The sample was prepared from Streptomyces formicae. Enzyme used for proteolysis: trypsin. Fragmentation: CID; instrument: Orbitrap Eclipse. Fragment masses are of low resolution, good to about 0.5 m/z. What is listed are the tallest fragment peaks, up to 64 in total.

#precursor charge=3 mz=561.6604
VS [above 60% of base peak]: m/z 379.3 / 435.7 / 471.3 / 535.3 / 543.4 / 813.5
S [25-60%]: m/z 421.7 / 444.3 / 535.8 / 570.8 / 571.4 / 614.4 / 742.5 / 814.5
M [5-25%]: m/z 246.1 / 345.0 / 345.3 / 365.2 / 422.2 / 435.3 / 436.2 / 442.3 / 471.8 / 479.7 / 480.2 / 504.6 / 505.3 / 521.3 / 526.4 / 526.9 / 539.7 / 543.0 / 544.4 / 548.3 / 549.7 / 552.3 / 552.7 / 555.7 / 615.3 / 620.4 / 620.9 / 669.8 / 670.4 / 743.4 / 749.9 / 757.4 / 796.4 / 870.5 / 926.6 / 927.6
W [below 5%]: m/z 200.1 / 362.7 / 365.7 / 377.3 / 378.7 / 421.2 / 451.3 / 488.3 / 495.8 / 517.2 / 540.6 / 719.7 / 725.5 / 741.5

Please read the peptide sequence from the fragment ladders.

The precursor at m/z 561.6604, charge 3+, has a neutral mass of 1681.959 Da.

y series, read from the C-terminus, beginning at water plus a proton (19.018):
y2 246.1: +227.1 = a gap that could be A + R, or L/I + N, or Q + V
y3 345.3: +99.2 = V
y4 444.3: +99.0 = V
y5 543.4: +99.1 = V
y6 614.4: +71.0 = A
y7 742.5: +128.1 = Q
y8 813.5: +71.0 = A
y9 926.6: +113.1 = L/I
How far from the last y ion to MH+? 756.4 = a stretch that the mass alone does not identify

In the b series, reading runs from the N-terminus and begins at a proton (1.007):
b1 442.3: +441.3 = H with the terminal +304.21
b2 571.4: +129.1 = E
b3 757.4: +186.0 = W
b4 870.5: +113.1 = L/I

Combined: (+304.21)-HEWLAQAVVV[227.1 Da]. These steps give only the mass of each gap. I and L are not distinguished.

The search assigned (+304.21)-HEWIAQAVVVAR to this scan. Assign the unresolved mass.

227.1: AR, 227.138 by calculation
The peptide's calculated mass is 1681.959 Da.

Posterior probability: 99%
Identified fragments: b3++ 379.3, b6++ 535.3, b4++ 435.7, b5++ 471.3, y5+ 543.4, y8+ 813.5, b7++ 570.8, y7+ 742.5, y6+ 614.4, y4+ 444.3, b2+ 571.4, y8+ M+1 814.5, b8++ 620.4, y7+ M+1 743.4, b9++ 669.8, y9+ 926.6, y6+ M+1 615.3, b4+ 870.5, b3+ 757.4, y5+ M+1 544.4, b1+ 442.3, y3+ 345.3, precursor-H2O+++ 555.7, y8-NH3+ 796.4, y2+ 246.1, y9+ M+1 927.6, b10++ 719.7, y7-NH3+ 725.5